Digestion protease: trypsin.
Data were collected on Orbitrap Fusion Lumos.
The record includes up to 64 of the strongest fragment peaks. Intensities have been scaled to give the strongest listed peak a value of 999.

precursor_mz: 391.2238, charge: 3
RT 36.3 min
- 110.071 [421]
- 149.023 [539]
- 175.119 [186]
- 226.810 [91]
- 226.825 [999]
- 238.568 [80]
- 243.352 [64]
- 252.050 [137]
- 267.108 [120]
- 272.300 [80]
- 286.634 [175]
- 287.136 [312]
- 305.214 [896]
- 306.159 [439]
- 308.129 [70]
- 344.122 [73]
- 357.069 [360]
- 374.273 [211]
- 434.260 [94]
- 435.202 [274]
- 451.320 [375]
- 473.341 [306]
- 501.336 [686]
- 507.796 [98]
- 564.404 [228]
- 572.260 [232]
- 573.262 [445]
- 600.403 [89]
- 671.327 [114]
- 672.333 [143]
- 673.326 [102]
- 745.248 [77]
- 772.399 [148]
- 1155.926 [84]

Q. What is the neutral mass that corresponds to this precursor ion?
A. It comes to 1170.650 Da, via (m/z − 1.00728) × 3.

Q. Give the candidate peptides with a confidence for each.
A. [TMTpro]-PVVHEMR [0.99]

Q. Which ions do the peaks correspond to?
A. 110.071 imm(H), 175.119 y1, 286.634 y4 2+, 305.214 whole tag, 306.159 y2, 374.273 a1, 435.202 y3, 473.341 a2, 501.336 b2, 572.260 y4, 600.403 b3, 671.327 y5

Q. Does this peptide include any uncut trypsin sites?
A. Missed cleavages: none.

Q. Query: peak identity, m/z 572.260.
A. m/z 572.260 is assigned as y4, that is, the last 4 residues (HEMR), charge 1+.

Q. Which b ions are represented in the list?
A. b2 and b3.

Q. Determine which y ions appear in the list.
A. y1, y2, y3, y4 and y5.